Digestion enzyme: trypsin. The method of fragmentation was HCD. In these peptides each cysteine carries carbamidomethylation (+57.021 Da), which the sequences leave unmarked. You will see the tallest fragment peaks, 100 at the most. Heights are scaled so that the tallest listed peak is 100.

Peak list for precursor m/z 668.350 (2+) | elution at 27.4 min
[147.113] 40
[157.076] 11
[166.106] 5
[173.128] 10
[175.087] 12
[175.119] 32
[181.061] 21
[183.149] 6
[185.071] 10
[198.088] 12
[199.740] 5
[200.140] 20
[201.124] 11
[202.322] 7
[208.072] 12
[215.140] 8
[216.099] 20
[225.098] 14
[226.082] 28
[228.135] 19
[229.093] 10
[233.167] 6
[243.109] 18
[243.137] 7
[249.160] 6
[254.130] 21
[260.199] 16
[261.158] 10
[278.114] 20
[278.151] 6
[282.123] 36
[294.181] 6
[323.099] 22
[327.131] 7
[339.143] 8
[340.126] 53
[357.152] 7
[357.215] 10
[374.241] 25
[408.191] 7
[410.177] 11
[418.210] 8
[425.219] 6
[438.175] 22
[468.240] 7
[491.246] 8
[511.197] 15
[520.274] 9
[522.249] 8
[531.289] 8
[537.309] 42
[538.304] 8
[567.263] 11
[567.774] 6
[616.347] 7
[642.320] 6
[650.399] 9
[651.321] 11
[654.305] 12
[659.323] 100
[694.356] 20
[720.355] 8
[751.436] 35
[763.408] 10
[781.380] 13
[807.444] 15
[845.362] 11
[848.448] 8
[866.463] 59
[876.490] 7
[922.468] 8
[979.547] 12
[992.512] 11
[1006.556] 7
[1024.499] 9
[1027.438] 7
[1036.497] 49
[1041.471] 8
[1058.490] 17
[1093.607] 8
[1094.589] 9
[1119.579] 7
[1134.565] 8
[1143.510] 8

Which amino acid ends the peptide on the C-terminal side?
The residue is lysine (K).

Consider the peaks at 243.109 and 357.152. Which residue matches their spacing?
The step is 114.043; asparagine (N) has residue mass 114.043 and matches it.

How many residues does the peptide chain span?
The peptide is 11 residues long.

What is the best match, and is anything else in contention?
{"QNNLDTIYNIK": 0.99}

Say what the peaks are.
147.113  y1
225.098  b2-H2O
226.082  b2-NH3
243.109  b2
260.199  y2
339.143  b3-H2O
340.126  b3-NH3
357.152  b3
357.215  y3-NH3
374.241  y3
425.219  y7-NH3 2+
520.274  y4-NH3
537.309  y4
751.436  y6
781.380  b7-H2O
848.448  y7-H2O
866.463  y7
979.547  y8
1058.490  b9-H2O

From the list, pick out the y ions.
y1, y2, y3, y4, y6, y7 and y8.

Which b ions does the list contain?
b2 and b3.

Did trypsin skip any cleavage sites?
Missed cleavages: none.

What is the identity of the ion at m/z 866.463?
m/z 866.463 is due to y7, that is, the last 7 residues (DTIYNIK), charge 1+.